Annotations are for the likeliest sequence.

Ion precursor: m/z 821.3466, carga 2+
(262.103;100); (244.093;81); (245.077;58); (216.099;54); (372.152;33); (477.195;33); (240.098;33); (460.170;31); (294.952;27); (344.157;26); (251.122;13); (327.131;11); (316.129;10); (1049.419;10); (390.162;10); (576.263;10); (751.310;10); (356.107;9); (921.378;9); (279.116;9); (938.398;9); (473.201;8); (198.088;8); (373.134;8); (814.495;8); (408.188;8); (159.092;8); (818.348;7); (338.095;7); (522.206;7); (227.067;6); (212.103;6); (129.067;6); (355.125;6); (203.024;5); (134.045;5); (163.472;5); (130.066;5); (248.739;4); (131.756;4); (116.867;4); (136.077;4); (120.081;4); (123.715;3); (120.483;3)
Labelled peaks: 120.081 immonium F, 134.045 y1, 159.092 immonium W, 198.088 internal SQ-H2O, 216.099 internal SQ, 244.093 y2-H2O, 245.077 y2-NH3, 251.122 a2, 262.103 y2, 279.116 b2, 316.129 internal WE, 344.157 internal SQQ, 372.152 y3-H2O, 373.134 y3-NH3, 390.162 y3, 460.170 y4-NH3, 473.201 internal NEQT, 477.195 y4, 522.206 b4, 576.263 y5, 751.310 b6, 1049.419 b8-NH3
Candidate: MFNEQTWEVSQQD
Confidence: 99%
PTMs: none | Calculated mass: 1640.6777 Da | Mass error: +0.6 ppm | Explained intensity: 74% | Bonds covered: 8 of 12 | From protein: Zinc finger and SCAN domain-containing protein 9 (ZSCAN9, O15535) | Location: 216-228 | Measured neutral mass: 1640.679 Da | Stretches of unproven order: M1-F2, N3-E4, Q5-T6, W7-E8

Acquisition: The sample was obtained from Homo sapiens. Fragmentation: HCD.